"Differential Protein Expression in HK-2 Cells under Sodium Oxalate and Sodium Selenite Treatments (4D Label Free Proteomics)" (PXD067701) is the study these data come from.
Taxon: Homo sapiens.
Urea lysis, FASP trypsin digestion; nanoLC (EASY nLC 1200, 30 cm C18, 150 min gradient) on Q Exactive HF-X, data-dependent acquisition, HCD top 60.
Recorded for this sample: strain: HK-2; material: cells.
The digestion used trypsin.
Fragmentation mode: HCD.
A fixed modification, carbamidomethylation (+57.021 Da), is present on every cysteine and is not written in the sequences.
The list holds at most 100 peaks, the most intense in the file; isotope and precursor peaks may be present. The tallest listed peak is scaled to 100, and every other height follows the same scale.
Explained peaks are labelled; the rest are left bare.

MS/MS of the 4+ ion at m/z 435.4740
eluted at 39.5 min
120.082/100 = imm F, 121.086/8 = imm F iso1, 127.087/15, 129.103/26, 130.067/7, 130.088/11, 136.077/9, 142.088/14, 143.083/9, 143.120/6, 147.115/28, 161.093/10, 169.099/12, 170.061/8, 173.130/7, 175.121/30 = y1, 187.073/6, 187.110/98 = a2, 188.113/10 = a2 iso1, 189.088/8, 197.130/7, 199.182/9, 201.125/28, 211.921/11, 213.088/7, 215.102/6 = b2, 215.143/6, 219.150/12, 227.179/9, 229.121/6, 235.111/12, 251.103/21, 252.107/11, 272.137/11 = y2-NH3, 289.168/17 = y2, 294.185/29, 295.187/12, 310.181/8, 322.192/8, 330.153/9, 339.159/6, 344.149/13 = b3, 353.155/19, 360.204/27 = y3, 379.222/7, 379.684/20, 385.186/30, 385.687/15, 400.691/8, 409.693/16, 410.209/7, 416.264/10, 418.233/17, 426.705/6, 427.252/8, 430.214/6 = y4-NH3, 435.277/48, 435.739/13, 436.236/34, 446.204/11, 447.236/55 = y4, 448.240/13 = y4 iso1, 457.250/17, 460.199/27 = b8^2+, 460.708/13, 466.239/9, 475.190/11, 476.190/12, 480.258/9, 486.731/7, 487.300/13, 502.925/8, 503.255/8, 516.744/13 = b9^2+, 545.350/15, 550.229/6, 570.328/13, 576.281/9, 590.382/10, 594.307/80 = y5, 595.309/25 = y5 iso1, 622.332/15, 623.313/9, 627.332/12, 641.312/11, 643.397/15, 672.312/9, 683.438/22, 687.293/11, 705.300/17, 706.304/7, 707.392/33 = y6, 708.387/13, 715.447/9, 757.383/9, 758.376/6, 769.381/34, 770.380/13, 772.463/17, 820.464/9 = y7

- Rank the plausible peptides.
  - DVEDHSVHLLFSANR, very high

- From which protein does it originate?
  Thymidylate kinase (DTYMK, P23919), residues 62 to 76.

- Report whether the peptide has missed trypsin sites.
  No missed cleavages.

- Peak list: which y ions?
  y1, y2, y3, y4, y5, y6 and y7.